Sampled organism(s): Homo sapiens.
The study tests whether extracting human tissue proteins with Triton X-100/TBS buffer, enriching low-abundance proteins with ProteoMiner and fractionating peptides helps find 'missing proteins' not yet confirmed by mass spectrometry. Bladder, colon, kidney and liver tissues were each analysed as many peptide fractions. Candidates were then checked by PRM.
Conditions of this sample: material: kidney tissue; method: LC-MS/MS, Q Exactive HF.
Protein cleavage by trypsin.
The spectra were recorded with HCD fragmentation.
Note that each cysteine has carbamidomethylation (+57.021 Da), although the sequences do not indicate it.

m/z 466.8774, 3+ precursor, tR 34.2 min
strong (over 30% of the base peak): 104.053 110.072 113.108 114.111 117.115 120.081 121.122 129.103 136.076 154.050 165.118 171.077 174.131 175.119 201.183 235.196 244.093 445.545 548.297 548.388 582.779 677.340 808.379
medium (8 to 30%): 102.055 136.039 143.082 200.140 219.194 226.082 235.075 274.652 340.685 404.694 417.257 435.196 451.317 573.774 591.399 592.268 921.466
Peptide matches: {"SM(ox)ENIMEMNKR": "99%"}
Modified residues: oxidation on M2 | Mass error: +0.2 ppm | Intensity explained: 39% | Protein's organism: Homo sapiens | Observed mass: 1397.610 Da
Peak assignments:
imm E	102.055
imm M	104.053
b(2)-CH4SO	171.077
y(1)	175.119
b(2)	235.075
y(4)^2	274.652
y(6)^2	404.694
y(3)	417.257
precursor-CH4SO^3	445.545
y(4)	548.297
y(9)-H2O^2	573.774
y(9)^2	582.779
y(5)	677.340
y(6)	808.379
y(7)	921.466